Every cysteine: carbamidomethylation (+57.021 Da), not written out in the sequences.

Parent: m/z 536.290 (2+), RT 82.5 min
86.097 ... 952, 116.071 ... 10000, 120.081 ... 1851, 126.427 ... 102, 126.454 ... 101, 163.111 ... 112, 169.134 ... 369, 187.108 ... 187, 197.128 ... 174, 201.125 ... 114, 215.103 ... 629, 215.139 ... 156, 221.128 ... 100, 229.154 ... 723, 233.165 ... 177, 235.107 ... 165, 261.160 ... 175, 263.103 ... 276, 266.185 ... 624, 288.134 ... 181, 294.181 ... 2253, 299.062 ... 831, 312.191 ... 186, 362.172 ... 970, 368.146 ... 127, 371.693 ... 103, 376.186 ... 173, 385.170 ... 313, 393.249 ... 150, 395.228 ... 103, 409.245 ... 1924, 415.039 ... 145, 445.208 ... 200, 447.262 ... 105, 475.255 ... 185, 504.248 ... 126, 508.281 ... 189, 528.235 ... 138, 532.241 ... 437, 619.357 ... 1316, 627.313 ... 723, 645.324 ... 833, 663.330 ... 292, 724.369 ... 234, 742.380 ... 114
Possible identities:
#1 VDFLSTPPVP [0.99]
Calculated monoisotopic mass: 1070.5648 Da
Share of listed intensity explained: 75%
Bonds covered: 7 of 9
From protein: L-arabinitol 4-dehydrogenase (SMACR_01326, A0A8S8ZWD2)
Observed mass: 1070.565 Da
Ions assigned:
ion	m/z
y1	116.07
y3-H2O	294.18
y4	409.25
imm F	120.08
b3	362.17
imm L/I	86.10
b6-H2O	645.32
b2	215.10
b6	663.33
internal DF	263.10
a2	187.11
y3	312.19
b4	475.26
internal FL-CO	233.17
internal FL	261.16
y2-H2O	197.13
internal DFL	376.19
internal DF-CO	235.11
y2	215.14
internal LS	201.13
b7-H2O	742.38
a4	447.26
internal TPPV	395.23

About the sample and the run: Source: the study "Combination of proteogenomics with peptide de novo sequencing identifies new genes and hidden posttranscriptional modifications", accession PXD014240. Species: Sordaria macrospora. Peptides were generated by digestion with trypsin.